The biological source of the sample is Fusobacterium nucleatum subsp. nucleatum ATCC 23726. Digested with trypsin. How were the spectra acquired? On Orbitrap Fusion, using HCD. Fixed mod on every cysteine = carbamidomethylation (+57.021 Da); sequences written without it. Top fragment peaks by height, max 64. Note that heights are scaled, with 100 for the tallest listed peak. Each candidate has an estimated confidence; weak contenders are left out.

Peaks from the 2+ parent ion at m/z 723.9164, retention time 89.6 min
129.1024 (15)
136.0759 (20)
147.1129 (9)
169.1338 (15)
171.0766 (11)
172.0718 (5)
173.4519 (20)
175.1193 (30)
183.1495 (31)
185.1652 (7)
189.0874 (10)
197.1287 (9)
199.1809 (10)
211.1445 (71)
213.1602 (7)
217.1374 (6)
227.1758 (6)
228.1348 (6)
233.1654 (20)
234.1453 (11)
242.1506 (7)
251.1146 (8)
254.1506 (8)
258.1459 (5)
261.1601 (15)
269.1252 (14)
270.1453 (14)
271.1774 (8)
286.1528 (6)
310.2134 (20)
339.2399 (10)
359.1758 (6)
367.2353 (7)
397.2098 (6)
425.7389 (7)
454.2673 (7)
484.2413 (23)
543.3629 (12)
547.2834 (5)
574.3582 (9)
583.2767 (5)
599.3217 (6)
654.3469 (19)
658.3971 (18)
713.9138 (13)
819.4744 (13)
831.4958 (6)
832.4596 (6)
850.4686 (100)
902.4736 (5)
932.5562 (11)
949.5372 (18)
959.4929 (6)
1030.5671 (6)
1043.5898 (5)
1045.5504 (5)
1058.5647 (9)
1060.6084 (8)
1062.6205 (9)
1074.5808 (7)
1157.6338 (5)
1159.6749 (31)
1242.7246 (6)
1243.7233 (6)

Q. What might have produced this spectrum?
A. TSVPLVPVGISYSK - 0.99

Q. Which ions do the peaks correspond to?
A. 850.4686 y8, 1159.6749 y11, 484.2413 y4, 310.2134 internal-VPL, 136.0759 immonium Y, 654.3469 y6, 949.5372 y9, 129.1024 y1-H2O, 270.1453 b3-H2O, 171.0766 b2-H2O, 234.1453 y2, 189.0874 b2, 1062.6205 y10, 147.1129 y1, 254.1506 internal-PVG, 454.2673 internal-PVGIS, 425.7389 y8++, 367.2353 internal-PVGI, 832.4596 y8-H2O, 397.2098 y3, 258.1459 internal-GIS
Likely interfering peptide: ERVQLFEGVVIR, 2+, precursor 722.92. Ions: 175.1193 y1, 286.1528 b2, 543.3629 y5, 819.4744 y7, 902.4736 b7, 932.5562 y8, 959.4929 b8, 1058.5647 b9, 1157.6338 b10